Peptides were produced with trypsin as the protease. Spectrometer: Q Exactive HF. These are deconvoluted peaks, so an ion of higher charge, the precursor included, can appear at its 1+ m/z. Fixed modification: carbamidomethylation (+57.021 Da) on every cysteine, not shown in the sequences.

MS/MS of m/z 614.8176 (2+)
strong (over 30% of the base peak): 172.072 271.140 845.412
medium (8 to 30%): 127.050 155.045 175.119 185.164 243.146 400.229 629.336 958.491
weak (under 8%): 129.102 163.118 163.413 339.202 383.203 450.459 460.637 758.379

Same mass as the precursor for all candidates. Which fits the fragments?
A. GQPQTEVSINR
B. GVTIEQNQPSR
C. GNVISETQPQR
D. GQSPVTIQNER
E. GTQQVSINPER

The answer is GNVISETQPQR, option C. Matches (b and y ions) = 1 for A, 1 for B, 8 for C, 1 for D and 1 for E.

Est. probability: 99%
Peak annotations:
175.119  y1
400.229  y3
629.336  y5
758.379  y6
845.412  y7
958.491  y8
172.072  b2
271.140  b3
383.203  y3-NH3
155.045  b2-NH3
243.146  a3